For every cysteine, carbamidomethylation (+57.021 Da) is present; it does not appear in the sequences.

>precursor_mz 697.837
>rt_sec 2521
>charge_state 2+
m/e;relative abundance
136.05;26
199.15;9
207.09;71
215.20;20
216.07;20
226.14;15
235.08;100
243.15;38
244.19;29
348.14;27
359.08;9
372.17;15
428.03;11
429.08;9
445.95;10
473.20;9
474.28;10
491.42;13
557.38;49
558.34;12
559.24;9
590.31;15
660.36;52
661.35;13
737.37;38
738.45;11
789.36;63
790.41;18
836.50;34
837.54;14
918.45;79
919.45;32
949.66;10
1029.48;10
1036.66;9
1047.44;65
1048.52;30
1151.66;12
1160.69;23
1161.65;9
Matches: {"IEEGQTLM[+15.9949]ICGK": "likely", "MTDEEIMEKLR": "unlikely"}
Measured neutral mass: 1393.659 Da
Fragment matches for the leading candidate: 215.20 a2, 226.14 b2-NH3, 243.15 b2, 372.17 b3, 557.38 b5, 558.34 b5 iso1, 737.37 y6, 738.45 y6 iso1, 918.45 b8, 919.45 b8 iso1

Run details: The sample under study is from Homo sapiens. The peptides come from proteins digested with trypsin. For these measurements the instrument was Orbitrap Fusion. Fragment masses are of low resolution, good to about 0.5 m/z.